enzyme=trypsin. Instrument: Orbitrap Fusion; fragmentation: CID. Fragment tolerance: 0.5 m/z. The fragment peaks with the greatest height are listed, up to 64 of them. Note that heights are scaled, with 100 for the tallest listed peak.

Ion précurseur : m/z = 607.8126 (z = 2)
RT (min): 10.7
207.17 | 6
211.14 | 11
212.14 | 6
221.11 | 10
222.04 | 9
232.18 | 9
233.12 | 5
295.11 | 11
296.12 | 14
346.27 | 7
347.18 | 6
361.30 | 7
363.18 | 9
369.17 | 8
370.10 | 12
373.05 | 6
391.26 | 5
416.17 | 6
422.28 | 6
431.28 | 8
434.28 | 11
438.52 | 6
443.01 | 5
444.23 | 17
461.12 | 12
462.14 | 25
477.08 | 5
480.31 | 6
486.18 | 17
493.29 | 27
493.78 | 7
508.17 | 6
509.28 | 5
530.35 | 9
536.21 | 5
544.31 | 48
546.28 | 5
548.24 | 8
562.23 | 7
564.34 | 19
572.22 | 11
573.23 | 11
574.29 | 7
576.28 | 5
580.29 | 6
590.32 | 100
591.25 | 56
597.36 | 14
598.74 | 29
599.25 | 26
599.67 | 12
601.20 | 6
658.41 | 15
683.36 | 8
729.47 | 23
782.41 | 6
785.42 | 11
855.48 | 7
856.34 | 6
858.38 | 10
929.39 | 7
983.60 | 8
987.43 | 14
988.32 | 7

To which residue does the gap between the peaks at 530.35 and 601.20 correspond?
The observed gap, 70.85, agrees with the residue mass of alanine (A), 71.04.

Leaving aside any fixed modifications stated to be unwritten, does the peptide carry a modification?
Nope.

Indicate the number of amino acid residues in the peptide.
12 residues long.

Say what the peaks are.
232.18 = y2; 431.28 = y4; 530.35 = y5; 601.20 = y6; 658.41 = y7; 729.47 = y8; 858.38 = y9; 987.43 = y10; 572.22 = y11 2+; 486.18 = b4; 855.48 = b9; 983.60 = b10; 211.14 = b2-NH3; 597.36 = b6-NH3; 598.74 = parent-H2O 2+; 988.32 = y10 isotope

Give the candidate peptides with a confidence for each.
AREEAGAVAQGR (confidence 99%)

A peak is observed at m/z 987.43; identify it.
The peak at m/z 987.43 is y10: the last 10 residues (EEAGAVAQGR), charge 1+.

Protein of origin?
VTT domain-containing protein (AB1Y20_021050, A0AB34JHM4), residues 423 to 434.